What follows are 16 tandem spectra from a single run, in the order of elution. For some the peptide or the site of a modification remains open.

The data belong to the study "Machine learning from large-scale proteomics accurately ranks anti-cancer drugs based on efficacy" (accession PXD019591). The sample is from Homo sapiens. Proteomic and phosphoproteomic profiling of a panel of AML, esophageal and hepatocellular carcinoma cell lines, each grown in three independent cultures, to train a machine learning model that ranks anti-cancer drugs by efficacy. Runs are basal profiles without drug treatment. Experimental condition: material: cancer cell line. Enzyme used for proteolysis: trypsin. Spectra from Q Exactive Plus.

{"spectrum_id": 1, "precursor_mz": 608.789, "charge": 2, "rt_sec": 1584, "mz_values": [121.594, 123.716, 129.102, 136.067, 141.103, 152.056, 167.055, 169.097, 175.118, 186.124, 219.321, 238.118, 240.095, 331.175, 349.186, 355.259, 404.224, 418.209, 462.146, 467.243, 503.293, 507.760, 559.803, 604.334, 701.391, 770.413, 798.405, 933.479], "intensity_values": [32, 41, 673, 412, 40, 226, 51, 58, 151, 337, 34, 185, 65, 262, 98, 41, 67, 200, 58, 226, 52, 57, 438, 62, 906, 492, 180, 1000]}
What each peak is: y1 at 175.12; y3 at 404.22; y4 at 503.29; y5 at 604.33; y6 at 701.39; b2 at 186.12; b3 at 349.19; y7-H3PO4 at 770.41; y8-H3PO4 at 933.48; y8-H3PO4++ at 467.24; b2-NH3 at 169.10; b3-H2O at 331.18; b4-H3PO4 at 418.21; prec-H3PO4++ at 559.80
Peptide matches: {"GKYS[+79.9663]PTVQTR": "secure, 99%"}

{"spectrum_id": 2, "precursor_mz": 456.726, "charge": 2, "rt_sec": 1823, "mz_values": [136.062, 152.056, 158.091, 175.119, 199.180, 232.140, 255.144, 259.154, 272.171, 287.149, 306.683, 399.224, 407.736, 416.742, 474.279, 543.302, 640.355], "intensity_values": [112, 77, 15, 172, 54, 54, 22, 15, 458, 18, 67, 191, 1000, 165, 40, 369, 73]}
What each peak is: y1 at 175.12; y2 at 272.17; b4 at 474.28; y1-NH3 at 158.09; y2-NH3 at 255.14; b2-NH3 at 287.15; b5-H3PO4 at 543.30; b6-H3PO4 at 640.36; prec-H3PO4++ at 407.74
Peptide matches: {"RFIGS[+79.9663]PR": "favoured, 65%"}

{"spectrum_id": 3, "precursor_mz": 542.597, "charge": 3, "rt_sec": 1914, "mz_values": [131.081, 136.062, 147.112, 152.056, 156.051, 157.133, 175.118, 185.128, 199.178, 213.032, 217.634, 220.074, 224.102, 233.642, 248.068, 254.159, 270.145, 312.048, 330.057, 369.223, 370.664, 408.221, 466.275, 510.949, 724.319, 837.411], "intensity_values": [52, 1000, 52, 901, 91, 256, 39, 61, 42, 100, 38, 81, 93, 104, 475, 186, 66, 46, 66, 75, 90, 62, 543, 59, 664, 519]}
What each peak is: y1 at 175.12; y3 at 369.22; y4 at 466.28; y4++ at 233.64; b2 at 254.16
Peptide matches: {"RPS[+79.9663]VNGEPGSVPPPR": "uncertain, 45%", "RPSVNGEPGS[+79.9663]VPPPR": "uncertain, 40%"}
Localization is not certain.

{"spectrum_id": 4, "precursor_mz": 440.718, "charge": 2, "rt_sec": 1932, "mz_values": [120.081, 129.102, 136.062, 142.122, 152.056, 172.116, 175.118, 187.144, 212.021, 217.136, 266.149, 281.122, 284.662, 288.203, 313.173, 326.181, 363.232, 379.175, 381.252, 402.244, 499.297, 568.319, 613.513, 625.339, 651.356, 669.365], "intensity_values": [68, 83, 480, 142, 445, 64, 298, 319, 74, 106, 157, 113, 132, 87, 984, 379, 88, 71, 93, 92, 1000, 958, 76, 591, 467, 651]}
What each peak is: y1 at 175.12; y2 at 288.20; y3 at 402.24; y4 at 499.30; y5-H3PO4 at 568.32; y5-H3PO4++ at 284.66; y6-H3PO4 at 669.37; a2 at 187.14
Peptide matches: {"ITS[+79.9663]PNIR": "secure, 98%"}

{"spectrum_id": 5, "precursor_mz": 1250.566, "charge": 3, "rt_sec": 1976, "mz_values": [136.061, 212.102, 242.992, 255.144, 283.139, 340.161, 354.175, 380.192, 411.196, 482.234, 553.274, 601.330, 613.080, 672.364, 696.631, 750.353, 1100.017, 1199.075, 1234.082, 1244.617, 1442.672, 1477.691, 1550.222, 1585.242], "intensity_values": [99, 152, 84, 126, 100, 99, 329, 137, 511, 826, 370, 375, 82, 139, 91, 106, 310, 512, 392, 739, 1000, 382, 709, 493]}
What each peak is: none
Peptide matches: unidentified

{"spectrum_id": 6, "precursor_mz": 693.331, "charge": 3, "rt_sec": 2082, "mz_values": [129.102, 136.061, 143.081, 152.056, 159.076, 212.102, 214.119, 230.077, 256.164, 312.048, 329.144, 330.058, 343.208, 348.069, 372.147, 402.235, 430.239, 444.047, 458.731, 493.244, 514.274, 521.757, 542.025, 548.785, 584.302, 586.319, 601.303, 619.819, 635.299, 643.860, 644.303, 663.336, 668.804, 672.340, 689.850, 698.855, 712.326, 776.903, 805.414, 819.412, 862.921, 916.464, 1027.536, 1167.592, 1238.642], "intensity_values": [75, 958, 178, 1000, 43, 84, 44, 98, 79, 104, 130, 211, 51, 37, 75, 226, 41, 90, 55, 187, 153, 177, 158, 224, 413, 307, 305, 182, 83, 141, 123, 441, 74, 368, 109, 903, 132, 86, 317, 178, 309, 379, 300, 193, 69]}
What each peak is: y4 at 402.24; y6 at 586.32; y10 at 1027.54; y10++ at 514.27; y13++ at 668.80; y14++ at 712.33; b2 at 143.08; b3 at 256.16; b7 at 584.30; y1-H2O at 129.10; y11-H3PO4++ at 548.79; y12-H3PO4 at 1167.59; y13-H3PO4 at 1238.64; y13-H3PO4++ at 619.82; y14-H3PO4++ at 663.34; y15-H3PO4++ at 698.86; y17-H3PO4++ at 776.90; y18-H3PO4++ at 805.41; y19-H3PO4++ at 862.92; AS internal at 159.08; GGV internal at 214.12; DGG internal at 230.08; DGGV internal at 329.14
Peptide matches: {"AALDGGVASAAS[+79.9663]PESKPSPGTK": "secure, 99%"}

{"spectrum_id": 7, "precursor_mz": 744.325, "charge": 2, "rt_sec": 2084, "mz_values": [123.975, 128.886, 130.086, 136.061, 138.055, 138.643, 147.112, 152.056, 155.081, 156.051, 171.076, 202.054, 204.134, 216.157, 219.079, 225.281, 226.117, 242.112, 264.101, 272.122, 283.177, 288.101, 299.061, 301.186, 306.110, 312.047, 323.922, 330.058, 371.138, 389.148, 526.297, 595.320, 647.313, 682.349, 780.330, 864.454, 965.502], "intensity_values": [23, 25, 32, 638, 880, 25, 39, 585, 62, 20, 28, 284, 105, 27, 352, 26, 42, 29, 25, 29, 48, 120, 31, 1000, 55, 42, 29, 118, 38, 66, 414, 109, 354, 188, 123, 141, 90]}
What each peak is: y1 at 147.11; y2 at 204.13; y3 at 301.19; y5 at 526.30; y7 at 780.33; b2 at 219.08; b3 at 306.11; y1-NH3 at 130.09; y3-H2O at 283.18; y6-H3PO4 at 595.32; y7-H3PO4 at 682.35; b2-CH4SO at 155.08; b3-CH4SO at 242.11; b3-H2O at 288.10; b4-H2O at 389.15; PQ internal at 226.12
Peptide matches: {"AM[+15.9949]STTSISS[+79.9663]PQPGK": "probable, 90%", "AM[+15.9949]STTSIS[+79.9663]SPQPGK": "outside chance, 5%"}
Localization is not certain.

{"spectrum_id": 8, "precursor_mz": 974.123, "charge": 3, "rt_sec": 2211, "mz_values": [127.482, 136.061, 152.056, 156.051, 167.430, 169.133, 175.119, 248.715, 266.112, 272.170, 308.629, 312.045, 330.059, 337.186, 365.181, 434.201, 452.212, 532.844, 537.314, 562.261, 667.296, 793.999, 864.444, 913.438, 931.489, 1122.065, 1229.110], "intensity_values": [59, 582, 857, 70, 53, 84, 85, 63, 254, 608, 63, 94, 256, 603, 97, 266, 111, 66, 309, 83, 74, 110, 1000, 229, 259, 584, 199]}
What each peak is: y1 at 175.12; y2 at 272.17; y16++ at 913.44; b3 at 266.11; b4 at 365.18; b5 at 452.21; b7 at 667.30; y5-H3PO4 at 537.31; y16-H3PO4++ at 864.44; y21-H3PO4++ at 1122.07; b5-H2O at 434.20; b6-H2O at 562.26; a4 at 337.19
Peptide matches: {"[-17.0265]-QGPVSQSATQQPVTADKQQGHEPVS[+79.9663]PR": "probable, 90%"}

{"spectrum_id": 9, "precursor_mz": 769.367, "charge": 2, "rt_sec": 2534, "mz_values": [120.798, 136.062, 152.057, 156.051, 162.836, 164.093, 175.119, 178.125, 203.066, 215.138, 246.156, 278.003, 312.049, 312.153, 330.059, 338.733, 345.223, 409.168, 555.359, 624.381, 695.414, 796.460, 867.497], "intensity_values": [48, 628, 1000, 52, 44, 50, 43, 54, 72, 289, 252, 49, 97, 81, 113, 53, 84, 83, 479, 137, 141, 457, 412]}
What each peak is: y1 at 175.12; y2 at 246.16; y3 at 345.22; y5 at 555.36; y6-H3PO4 at 624.38; y7-H3PO4 at 695.41; y8-H3PO4 at 796.46; y9-H3PO4 at 867.50; b3-H2O at 312.15; a2 at 215.14; SD internal at 203.07
Peptide matches: {"ELSDQATAS[+79.9663]PIVAR": "secure, 99%"}

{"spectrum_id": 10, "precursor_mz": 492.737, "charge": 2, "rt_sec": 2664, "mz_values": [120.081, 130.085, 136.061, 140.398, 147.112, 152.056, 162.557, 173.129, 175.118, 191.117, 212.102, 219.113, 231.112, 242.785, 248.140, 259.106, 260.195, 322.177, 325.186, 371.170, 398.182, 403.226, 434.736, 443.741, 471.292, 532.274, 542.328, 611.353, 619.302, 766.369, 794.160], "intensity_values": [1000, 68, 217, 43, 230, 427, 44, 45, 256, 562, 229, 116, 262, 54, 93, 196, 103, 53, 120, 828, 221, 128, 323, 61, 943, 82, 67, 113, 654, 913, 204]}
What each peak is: none
Peptide matches: unassigned

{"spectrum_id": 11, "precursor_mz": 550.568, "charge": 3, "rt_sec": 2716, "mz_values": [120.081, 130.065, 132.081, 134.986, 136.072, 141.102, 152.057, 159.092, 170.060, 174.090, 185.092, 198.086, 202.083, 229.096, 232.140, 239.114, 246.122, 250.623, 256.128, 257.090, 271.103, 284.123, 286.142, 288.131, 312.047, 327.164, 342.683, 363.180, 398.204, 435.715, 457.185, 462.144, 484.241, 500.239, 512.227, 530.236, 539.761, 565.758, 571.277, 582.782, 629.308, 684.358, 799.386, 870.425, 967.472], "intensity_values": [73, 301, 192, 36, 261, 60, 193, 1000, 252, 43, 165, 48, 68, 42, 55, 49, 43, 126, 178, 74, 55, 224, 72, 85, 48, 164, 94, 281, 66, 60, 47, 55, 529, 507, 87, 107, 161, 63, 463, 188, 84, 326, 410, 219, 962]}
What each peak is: y2 at 232.14; y3 at 363.18; y4 at 500.24; y4++ at 250.62; y5 at 571.28; y5++ at 286.14; y6 at 684.36; y6++ at 342.68; y7 at 799.39; y8 at 870.43; y8++ at 435.72; y9 at 967.47; y9++ at 484.24; y10-NH3++ at 539.76; y11-H3PO4++ at 582.78; b4-H3PO4 at 457.19; a2 at 246.12; SN internal at 202.08; PAD internal at 284.12; Imm-W at 159.09
Peptide matches: {"WSNS[+79.9663]QPADLAHMGR": "probable, 90%", "WS[+79.9663]NSQPADLAHMGR": "outside chance, 5%"}
Localization is not certain.

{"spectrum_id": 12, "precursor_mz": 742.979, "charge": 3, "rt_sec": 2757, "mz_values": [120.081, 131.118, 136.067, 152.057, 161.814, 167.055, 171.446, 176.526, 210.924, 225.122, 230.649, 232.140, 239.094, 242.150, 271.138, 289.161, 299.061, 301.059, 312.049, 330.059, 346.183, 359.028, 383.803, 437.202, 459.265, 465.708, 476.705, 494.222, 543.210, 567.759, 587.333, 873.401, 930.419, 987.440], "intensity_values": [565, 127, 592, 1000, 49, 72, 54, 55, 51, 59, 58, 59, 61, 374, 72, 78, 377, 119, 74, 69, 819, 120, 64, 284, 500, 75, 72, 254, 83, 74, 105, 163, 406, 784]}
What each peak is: y2 at 232.14; y3 at 289.16; y4 at 346.18; y5 at 459.27; y11++ at 543.21; b2 at 242.15; y9-H3PO4 at 873.40; y9-H3PO4++ at 437.20; y10-H3PO4 at 930.42; y10-H3PO4++ at 465.71; y11-H3PO4 at 987.44; y11-H3PO4++ at 494.22; y12-H3PO4++ at 567.76; b2-NH3 at 225.12; Imm-F at 120.08
Peptide matches: {"LQSSSASYGGGFGGGS[+79.9663]C[+57.0215]QLGGGR": "probable, 90%"}

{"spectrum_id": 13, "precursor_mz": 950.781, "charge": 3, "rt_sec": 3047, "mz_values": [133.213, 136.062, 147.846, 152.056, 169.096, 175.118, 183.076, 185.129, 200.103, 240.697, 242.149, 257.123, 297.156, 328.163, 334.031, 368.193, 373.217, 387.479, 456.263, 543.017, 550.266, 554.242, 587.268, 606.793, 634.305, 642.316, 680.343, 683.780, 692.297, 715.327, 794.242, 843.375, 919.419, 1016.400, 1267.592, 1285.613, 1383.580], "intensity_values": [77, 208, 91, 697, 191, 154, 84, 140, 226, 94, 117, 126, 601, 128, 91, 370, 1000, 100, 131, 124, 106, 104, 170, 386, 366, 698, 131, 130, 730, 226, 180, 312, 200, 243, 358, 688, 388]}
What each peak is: y1 at 175.12; y3 at 373.22; y4 at 554.24; y9 at 1016.40; y13 at 1383.58; y13++ at 692.30; b5 at 587.27; b6 at 715.33; b7 at 843.38; y4-H3PO4 at 456.26; y13-H3PO4 at 1285.61; y13-NH3++ at 683.78; AP internal at 169.10; AL internal at 185.13; QA internal at 200.10; QL internal at 242.15; QQ internal at 257.12; PAQ internal at 297.16; QQA internal at 328.16; APAQ internal at 368.19
Peptide matches: {"ISEEQQQLQQALAPAQASSNSST[+79.9663]PTR": "favoured, 65%", "ISEEQQQLQQALAPAQASSNSS[+79.9663]TPTR": "outside chance, 5%", "ISEEQQQLQQALAPAQASSNS[+79.9663]STPTR": "outside chance, 5%", "ISEEQQQLQQALAPAQAS[+79.9663]SNSSTPTR": "outside chance, 5%"}
Localization is not certain.

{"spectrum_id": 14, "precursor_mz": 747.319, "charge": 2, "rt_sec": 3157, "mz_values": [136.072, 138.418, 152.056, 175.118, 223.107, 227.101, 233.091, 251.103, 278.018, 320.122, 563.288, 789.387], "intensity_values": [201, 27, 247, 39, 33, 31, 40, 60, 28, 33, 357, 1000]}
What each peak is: y1 at 175.12; y5 at 563.29; y7 at 789.39; b2 at 251.10; b2-H2O at 233.09; b3-H2O at 320.12; a2 at 223.11; PE internal at 227.10
Peptide matches: {"YSSSS[+79.9663]IPEPFGSR": "outside chance, 35%", "YSS[+79.9663]SSIPEPFGSR": "outside chance, 30%", "YSSS[+79.9663]SIPEPFGSR": "outside chance, 20%", "YS[+79.9663]SSSIPEPFGSR": "outside chance, 5%"}
Localization is not certain.

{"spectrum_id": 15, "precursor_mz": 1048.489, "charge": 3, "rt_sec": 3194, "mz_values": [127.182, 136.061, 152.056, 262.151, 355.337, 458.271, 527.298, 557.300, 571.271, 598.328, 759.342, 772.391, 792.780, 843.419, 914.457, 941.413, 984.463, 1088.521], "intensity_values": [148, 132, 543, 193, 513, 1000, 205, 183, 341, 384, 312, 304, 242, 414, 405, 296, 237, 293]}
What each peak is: y2 at 262.15; y4 at 458.27; y9 at 941.41; b6 at 557.30; b8 at 759.34; b11 at 984.46; y5-H3PO4 at 527.30; y6-H3PO4 at 598.33; y8-H3PO4 at 772.39; y9-H3PO4 at 843.42; y10-H3PO4 at 914.46; y12-H3PO4 at 1088.52; PVTASD internal at 571.27
Peptide matches: {"TSPVTASDPAGPSYAAATLQASSAASSAS[+79.9663]PVSR": "probable, 90%"}

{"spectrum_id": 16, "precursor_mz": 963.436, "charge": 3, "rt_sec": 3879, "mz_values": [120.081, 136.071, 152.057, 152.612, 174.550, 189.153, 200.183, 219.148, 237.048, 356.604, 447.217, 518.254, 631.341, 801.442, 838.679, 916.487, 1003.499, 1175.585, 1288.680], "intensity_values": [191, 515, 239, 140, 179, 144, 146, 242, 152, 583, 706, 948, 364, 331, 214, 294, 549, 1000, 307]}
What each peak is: y4 at 447.22; y5 at 518.25; y6 at 631.34; y8 at 801.44; y10 at 1003.50; y12 at 1175.59; y13 at 1288.68; a2 at 219.15; Imm-F at 120.08
Peptide matches: {"FVSS[+79.9663]SSSGAYGGGYGGVLTASDGLLAGNEK": "outside chance, 15%", "FVS[+79.9663]SSSSGAYGGGYGGVLTASDGLLAGNEK": "outside chance, 15%", "FVSSS[+79.9663]SSGAYGGGYGGVLTASDGLLAGNEK": "outside chance, 10%", "FVSSSS[+79.9663]SGAYGGGYGGVLTASDGLLAGNEK": "outside chance, 10%"}
Localization is not certain.